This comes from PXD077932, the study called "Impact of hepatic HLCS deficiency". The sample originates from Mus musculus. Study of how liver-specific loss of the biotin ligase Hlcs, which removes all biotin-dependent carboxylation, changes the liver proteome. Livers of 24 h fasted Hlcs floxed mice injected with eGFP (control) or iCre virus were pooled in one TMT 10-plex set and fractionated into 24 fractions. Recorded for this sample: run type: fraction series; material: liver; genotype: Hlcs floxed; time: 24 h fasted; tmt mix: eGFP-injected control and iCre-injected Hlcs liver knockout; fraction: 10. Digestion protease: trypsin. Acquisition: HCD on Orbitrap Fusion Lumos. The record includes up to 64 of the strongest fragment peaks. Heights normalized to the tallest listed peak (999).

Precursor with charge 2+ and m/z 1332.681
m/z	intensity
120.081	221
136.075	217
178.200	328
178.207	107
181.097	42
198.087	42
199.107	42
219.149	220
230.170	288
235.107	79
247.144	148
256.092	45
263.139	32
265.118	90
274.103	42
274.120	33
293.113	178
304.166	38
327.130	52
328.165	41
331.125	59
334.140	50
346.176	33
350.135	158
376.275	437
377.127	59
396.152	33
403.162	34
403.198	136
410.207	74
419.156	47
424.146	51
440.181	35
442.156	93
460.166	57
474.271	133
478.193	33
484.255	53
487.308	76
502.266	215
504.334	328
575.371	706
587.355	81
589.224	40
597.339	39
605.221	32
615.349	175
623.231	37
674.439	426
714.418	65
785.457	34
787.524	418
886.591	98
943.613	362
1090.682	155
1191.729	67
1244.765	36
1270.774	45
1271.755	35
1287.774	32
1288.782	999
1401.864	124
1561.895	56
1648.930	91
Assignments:
376.275 y1
504.334 y2
575.371 y3
674.439 y4
787.524 y5
886.591 y6
943.613 y7
1090.682 y8
1191.729 y9
1288.782 y10
1401.864 y11
1561.895 y12
1648.930 y13
247.144 b2
410.207 b3
487.308 y2-NH3
1270.774 y10-H2O
1271.755 y10-NH3
219.149 a2
181.097 int(PT-H2O)
199.107 int(PT)
235.107 int(FS)
256.092 int(EGS-H2O)
263.139 int(VY)
265.118 int(YE-CO)
274.103 int(EGS)
274.120 int(C(cam)L)
293.113 int(YE)
304.166 int(FGV)
328.165 int(PTF-H2O)
331.125 int(GSAD)
334.140 int(ADF)
346.176 int(PTF)
350.135 int(YEG)
403.198 int(PTFG)
502.266 int(PTFGV)
615.349 int(PTFGVI)
120.081 F immonium
136.075 Y immonium
230.170 intact tag
Call: FVYEGSADFSC(cam)LPTFGVIVAQK(tmt), secure, 99%
PTMs: carbamidomethylation on C11 and a TMT 6/10/11-plex tag on K22
Share of listed intensity explained: 82%
Bonds covered: 15 of 21
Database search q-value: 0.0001
Protein: Peroxisomal multifunctional enzyme type 2 (Hsd17b4, P51660)
Observed mass: 2663.347 Da